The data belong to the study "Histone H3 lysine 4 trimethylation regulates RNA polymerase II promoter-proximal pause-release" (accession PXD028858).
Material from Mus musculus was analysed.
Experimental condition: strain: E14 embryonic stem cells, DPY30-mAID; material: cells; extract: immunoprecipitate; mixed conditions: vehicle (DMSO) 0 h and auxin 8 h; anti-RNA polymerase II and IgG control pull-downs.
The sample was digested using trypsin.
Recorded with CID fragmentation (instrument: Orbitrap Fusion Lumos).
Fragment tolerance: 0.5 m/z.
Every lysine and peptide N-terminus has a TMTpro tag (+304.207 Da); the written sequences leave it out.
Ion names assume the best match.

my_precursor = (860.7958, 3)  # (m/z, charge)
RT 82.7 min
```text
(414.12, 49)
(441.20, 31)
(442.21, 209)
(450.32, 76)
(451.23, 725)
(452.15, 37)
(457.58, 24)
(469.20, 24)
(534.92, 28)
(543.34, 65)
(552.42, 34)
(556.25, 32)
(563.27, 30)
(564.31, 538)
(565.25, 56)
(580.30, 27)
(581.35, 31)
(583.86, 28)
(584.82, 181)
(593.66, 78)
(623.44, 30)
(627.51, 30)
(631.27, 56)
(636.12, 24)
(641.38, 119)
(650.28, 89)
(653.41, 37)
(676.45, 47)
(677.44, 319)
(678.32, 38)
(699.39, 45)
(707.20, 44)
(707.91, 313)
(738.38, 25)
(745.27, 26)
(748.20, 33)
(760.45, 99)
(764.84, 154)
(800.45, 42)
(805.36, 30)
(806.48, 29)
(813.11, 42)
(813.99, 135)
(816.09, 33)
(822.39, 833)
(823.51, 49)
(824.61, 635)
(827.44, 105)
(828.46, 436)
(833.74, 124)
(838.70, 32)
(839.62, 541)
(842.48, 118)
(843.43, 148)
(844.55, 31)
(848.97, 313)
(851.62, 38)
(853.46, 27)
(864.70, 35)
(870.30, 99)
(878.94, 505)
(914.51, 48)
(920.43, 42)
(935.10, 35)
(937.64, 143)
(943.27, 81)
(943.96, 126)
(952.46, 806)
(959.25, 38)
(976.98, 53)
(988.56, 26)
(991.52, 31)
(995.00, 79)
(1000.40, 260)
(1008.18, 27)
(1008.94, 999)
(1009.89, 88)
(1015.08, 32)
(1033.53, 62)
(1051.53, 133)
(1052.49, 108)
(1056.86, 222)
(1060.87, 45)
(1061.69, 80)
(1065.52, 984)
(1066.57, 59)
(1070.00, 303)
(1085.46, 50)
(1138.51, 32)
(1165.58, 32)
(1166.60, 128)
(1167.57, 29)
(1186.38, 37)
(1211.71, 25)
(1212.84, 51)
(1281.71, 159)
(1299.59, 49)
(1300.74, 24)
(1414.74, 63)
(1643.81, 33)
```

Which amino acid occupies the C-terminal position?
Residue: lysine (K).

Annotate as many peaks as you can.
y1 +K (451.23), y2 +I (564.31), y3 +L (677.44), y4 +M(ox) (824.61), y5 +I (937.64), y7 +ND (1166.60), y8 +D (1281.71), y11(2+) +NTL (805.36), y12(2+) +G (833.74), y16(2+) (1070.00), b1 +H (442.21), b3 +PN (653.41), b4 +F (800.45), b5 +N (914.51), b7 +GN (1085.46), b9 +TL (1299.59), b9(2+) (650.28), b10 +D (1414.74), b10(2+) (707.91), b11(2+) +N (764.84), b12 +D (1643.81), b12(2+) (822.39), b13(2+) +I (878.94), b14(2+) +M(ox) (952.46), b15(2+) +L (1008.94), b16(2+) +I (1065.52), b8-H2O(2+) (584.82), y8(2+) or b9-H2O(2+) (641.38), b13-H2O(2+) or b13-NH3(2+) (870.30), b15-NH3(2+) or b15-H2O(2+) (1000.40), y1 isotope (452.15), y2 isotope (565.25), y3 isotope (678.32), y7 isotope (1167.57), b9 isotope (1300.74)

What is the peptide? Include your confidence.
HPNFNGNTLDNDIM(ox)LIK 0.99

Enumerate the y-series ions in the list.
y1, y2, y3, y4, y5, y7, y8, y11, y12 and y16.

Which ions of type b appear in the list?
b1, b3, b4, b5, b7, b9, b10, b11, b12, b13, b14, b15 and b16.

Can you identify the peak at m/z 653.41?
Ion: b3. m/z: 653.41. Corresponds to the first 3 residues (HPN), charge 1+.

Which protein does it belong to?
Trypsin (P00761, Sus scrofa), residues 81 to 97.